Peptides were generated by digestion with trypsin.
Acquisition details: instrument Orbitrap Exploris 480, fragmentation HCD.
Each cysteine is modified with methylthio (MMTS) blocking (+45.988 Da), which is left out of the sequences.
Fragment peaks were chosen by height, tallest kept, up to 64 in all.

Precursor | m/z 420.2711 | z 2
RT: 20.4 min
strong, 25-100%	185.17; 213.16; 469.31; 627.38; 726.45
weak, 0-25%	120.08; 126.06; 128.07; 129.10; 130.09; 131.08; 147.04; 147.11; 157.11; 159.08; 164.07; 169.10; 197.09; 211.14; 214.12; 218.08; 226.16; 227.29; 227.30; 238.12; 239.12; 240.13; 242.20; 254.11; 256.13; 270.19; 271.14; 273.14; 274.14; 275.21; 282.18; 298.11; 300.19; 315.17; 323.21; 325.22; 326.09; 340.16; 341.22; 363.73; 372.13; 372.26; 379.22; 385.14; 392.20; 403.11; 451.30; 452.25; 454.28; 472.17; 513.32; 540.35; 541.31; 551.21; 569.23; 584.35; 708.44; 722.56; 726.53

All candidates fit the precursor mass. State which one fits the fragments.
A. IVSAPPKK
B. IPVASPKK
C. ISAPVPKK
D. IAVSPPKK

Answer: A
Ion types: b and y; matched: 10 for A, 6 for B, 5 for C and 6 for D.

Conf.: 0.99
Fragment assignments:
627.38 y_6
185.17 a_2
469.31 y_4
726.45 y_7
213.16 b_2
323.21 PPK internal
147.11 y_1
130.09 y_1-NH3
129.10 y_1-H2O
451.30 y_4-H2O
372.26 y_3
540.35 y_5
226.16 PK internal
256.13 SAP internal
169.10 AP internal
708.44 y_7-H2O
282.18 b_3-H2O
300.19 b_3
275.21 y_2
238.12 SAP-H2O internal
363.73 y_7(2+)
159.08 SA internal
131.08 SA-CO internal